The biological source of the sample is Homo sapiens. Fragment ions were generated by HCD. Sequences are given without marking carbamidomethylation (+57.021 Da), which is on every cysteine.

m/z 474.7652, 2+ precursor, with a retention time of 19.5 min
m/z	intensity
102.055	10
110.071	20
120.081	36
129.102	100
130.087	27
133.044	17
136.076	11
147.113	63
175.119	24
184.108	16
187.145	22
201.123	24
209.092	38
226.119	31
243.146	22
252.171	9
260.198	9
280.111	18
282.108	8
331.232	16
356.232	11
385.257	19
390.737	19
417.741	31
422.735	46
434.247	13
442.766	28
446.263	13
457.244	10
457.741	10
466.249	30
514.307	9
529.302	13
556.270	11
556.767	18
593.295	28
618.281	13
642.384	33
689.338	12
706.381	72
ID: NKLM(ox)DALK (99%)
Mods: oxidation on M4
Elemental formula: C40H73N11O13S
Bonds covered: 7 of 7
Precursor neutral mass: 947.516 Da
Order taken from the database: none
Annotation: 129.102 is y1-H2O; 706.381 is y6; 147.113 is y1; 642.384 is y6-CH4SO; 226.119 is b2-NH3; 417.741 is y7(2+); 466.249 is precursor-NH3(2+); 442.766 is precursor-CH4SO(2+); 593.295 is y5; 130.087 is y1-NH3; 243.146 is b2; 331.232 is y3; 618.281 is b5; 446.263 is y4; 529.302 is y5-CH4SO; 689.338 is b6; 356.232 is b3; 260.198 is y2